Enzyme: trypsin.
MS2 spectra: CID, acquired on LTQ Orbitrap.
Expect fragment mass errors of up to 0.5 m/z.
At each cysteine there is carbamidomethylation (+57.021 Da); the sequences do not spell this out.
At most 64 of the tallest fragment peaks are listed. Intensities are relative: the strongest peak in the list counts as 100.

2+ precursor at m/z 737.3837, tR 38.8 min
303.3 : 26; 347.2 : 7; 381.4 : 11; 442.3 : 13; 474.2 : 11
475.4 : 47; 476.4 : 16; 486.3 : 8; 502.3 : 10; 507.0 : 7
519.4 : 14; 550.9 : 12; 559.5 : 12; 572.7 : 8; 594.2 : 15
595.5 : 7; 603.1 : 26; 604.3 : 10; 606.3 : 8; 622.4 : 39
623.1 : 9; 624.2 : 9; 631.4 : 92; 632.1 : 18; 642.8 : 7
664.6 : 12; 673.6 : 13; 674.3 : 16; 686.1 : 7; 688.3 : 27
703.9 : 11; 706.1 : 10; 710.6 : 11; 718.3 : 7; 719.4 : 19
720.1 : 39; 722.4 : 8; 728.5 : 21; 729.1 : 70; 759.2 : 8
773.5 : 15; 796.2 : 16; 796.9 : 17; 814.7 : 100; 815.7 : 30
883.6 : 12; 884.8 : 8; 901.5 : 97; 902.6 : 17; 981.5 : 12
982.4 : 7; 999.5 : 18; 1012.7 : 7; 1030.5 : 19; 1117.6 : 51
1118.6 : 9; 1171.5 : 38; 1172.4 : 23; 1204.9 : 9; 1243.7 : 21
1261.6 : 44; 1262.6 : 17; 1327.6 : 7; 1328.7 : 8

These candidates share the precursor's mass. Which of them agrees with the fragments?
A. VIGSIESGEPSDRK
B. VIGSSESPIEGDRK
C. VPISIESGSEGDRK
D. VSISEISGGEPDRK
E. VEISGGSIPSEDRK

B, sequence VIGSSESPIEGDRK. Series b and y, matched ions: 13 for A, 17 for B, 8 for C, 6 for D and 7 for E.

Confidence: 99%
Peak identities: 303.3 y2; 475.4 y4; 476.4 y4 M+1; 507.0 y9-H2O 2+; 559.5 y10 2+; 603.1 y11 2+; 604.3 y5; 622.4 y12-H2O 2+; 631.4 y12 2+; 664.6 b13 2+; 728.5 precursor-H2O 2+; 814.7 y7; 815.7 y7 M+1; 901.5 y8; 902.6 y8 M+1; 981.5 b10-H2O; 982.4 b10-H2O M+1; 999.5 b10; 1012.7 y9-H2O; 1030.5 y9; 1117.6 y10; 1118.6 y10 M+1; 1171.5 b12; 1172.4 b12 M+1; 1261.6 y12; 1262.6 y12 M+1; 1327.6 b13